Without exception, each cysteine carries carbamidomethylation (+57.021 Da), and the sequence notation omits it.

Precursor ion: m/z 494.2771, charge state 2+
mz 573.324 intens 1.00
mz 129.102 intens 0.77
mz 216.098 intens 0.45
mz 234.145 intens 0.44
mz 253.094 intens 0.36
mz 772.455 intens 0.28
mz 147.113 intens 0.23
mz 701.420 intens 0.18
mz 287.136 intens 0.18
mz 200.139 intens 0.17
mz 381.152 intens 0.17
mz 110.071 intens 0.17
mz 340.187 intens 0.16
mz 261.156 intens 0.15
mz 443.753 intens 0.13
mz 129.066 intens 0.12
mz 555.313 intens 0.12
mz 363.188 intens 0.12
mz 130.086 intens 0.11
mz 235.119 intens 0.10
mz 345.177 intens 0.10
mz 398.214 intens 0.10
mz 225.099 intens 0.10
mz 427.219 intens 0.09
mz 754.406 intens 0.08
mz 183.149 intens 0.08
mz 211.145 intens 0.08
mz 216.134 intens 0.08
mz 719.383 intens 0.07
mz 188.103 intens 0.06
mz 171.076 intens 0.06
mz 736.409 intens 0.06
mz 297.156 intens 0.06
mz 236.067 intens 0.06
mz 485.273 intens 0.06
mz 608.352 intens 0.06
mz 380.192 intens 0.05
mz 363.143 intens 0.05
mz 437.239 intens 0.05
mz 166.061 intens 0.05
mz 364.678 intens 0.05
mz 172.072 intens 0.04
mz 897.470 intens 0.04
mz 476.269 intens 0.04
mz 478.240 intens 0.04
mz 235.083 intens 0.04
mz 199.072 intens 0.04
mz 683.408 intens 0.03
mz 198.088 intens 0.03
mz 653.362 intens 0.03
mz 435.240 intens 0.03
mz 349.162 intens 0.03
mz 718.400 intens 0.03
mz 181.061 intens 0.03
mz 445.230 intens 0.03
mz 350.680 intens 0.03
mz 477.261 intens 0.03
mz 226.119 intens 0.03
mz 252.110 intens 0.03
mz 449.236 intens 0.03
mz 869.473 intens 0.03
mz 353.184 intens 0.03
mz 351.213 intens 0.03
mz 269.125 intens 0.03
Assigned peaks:
* 129.102 = y1-H2O
* 130.086 = y1-NH3
* 147.113 = y1
* 183.149 = internal-PI-CO
* 188.103 = a2
* 198.088 = b2-H2O
* 199.072 = b2-NH3
* 200.139 = internal-AK
* 211.145 = internal-PI
* 216.098 = b2
* 216.134 = y2-H2O
* 234.145 = y2
* 269.125 = b3-H2O
* 287.136 = b3
* 340.187 = internal-PIE
* 345.177 = y3-H2O
* 351.213 = y6^2+
* 363.188 = y3
* 427.219 = internal-PIES
* 435.240 = y8-NH3^2+
* 443.753 = y8^2+
* 476.269 = y4
* 485.273 = precursor-H2O^2+
* 555.313 = y5-H2O
* 573.324 = y5
* 683.408 = y6-H2O
* 701.420 = y6
* 754.406 = b7
* 772.455 = y7
* 869.473 = y8-NH3
Potential peptides:
1) TNAKPIESK, probability 0.99
Mass error: -0.0 ppm
Share of listed intensity explained: 69%
Backbone bonds with an ion: 8 of 8
Precursor neutral mass: 986.540 Da
Likely co-fragmented peptide: DHQLPHNK [z=2] - b2 253.094, y2 261.156, b3 381.152, y3 398.214, y5 608.352, y6 736.409

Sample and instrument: Proteins were cut into peptides with trypsin. Spectra were recorded on Orbitrap Exploris 480 using HCD fragmentation.